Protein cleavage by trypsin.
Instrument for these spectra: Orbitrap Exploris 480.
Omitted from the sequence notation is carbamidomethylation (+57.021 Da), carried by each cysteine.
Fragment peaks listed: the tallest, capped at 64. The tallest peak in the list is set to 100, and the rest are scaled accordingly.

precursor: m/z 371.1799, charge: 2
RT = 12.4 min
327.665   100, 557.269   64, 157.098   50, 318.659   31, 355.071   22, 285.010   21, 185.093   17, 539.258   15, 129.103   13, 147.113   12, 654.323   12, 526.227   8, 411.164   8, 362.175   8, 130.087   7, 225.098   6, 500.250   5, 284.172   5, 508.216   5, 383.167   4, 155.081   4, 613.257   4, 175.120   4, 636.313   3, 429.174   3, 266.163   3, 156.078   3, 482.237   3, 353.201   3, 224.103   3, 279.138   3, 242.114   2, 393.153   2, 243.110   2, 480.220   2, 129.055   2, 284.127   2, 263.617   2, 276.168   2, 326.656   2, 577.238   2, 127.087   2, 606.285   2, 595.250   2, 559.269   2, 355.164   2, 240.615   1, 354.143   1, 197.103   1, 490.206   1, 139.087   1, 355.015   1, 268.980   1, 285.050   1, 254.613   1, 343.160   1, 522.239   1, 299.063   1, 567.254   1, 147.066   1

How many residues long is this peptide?
Residue count: 7.

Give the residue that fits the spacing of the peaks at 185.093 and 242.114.
The match is glycine (G): gap 57.021, residue mass 57.021.

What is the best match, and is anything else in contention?
#1 SPGESHK - high

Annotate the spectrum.
127.087 [internal PG-CO]; 129.103 [y1-H2O]; 130.087 [y1-NH3]; 147.113 [y1]; 155.081 [internal PG]; 157.098 [a2]; 185.093 [b2]; 197.103 [internal SH-CO]; 224.103 [b3-H2O]; 225.098 [internal SH]; 242.114 [b3]; 266.163 [y2-H2O]; 279.138 [y5 2+]; 284.127 [internal PGE]; 284.172 [y2]; 318.659 [y6-H2O 2+]; 327.665 [y6 2+]; 354.143 [internal ESH]; 362.175 [prec-H2O 2+]; 411.164 [internal GESH]; 482.237 [y4-H2O]; 500.250 [y4]; 508.216 [internal PGESH]; 539.258 [y5-H2O]; 557.269 [y5]; 567.254 [a6]; 577.238 [b6-H2O]; 595.250 [b6]; 636.313 [y6-H2O]; 654.323 [y6]

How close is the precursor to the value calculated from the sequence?
The calculated m/z comes out at 371.1799, for an error of -0.1 ppm.

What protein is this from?
Immunoglobulin heavy variable 10-1 (A0A8P4JYJ8), residues 37 to 43.